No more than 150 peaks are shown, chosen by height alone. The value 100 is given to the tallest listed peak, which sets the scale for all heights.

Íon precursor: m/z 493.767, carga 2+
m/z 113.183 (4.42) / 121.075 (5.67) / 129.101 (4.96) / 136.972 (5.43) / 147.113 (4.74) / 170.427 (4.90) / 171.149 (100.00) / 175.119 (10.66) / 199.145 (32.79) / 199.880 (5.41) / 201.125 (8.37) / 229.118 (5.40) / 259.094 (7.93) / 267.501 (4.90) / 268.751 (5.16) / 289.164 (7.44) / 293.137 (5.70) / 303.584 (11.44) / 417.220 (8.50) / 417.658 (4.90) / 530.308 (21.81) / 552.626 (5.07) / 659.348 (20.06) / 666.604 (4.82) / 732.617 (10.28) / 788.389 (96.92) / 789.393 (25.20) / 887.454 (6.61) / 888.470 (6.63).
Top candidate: VVEELQNR, probability 99%
Elemental formula: C41H71N13O15 | Monoisotopic mass: 985.5193 Da | Protein match: Putative [LysW]-aminoadipate semialdehyde/glutamate semialdehyde transaminase (lysJ, Q8U0B4) | Stretches of unproven order: none
Matched peaks:
171.149 → a2
175.119 → y1
199.145 → b2
201.125 → internal VE-CO
229.118 → internal VE
259.094 → internal EE
289.164 → y2
417.220 → y3
530.308 → y4
659.348 → y5
788.389 → y6
789.393 → y6 13C
887.454 → y7

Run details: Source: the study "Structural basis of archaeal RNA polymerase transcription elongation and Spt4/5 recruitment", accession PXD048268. In terms of species, the sample is from Pyrococcus furiosus. Experimental condition: strain: HisOnly; material: His-tag affinity eluate from cell lysate; genotype: plasmid expressing 6xHis-tag only; treatment: pulldown bait: His-tag only (control); time: 12 hours growth; medium: half-strength SME with yeast extract, peptone, pyruvate; setting: 95 °C, anaerobic. Proteolysis was carried out with trypsin. MS instrument: Q Exactive HF.